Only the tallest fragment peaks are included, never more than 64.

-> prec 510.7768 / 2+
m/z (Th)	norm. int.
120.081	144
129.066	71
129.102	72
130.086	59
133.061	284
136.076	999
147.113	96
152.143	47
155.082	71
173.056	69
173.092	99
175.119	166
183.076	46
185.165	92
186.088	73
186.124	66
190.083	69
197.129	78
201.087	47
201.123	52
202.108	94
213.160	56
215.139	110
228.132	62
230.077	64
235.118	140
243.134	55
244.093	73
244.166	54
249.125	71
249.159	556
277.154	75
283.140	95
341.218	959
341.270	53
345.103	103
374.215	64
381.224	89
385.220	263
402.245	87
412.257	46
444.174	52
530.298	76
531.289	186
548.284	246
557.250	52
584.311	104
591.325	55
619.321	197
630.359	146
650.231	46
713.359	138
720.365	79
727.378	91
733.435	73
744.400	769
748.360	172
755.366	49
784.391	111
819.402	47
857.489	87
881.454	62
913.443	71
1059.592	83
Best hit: YINVEINR 0.99
PTMs: none | Intensity explained: 41% | Cleavages seen: 6 of 7 | Protein's organism: Escherichia coli | Precursor neutral mass: 1019.539 Da | Residues the ladder does not order: I6-N7
Peak annotations: 136.076 = Y immonium, 744.400 = y6, 249.159 = a2, 385.220 = y3-NH3, 531.289 = y4, 175.119 = y1, 630.359 = y5, 215.139 = int(EI-CO), 727.378 = y6-NH3, 402.245 = y3, 857.489 = y7, 277.154 = b2, 243.134 = int(EI)

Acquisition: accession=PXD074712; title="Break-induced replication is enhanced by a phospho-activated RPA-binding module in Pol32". Species listed for the study: Escherichia coli and Saccharomyces cerevisiae. Proteolysis: trypsin. Tandem mass spectra were obtained on Orbitrap Exploris 480 by means of HCD fragmentation.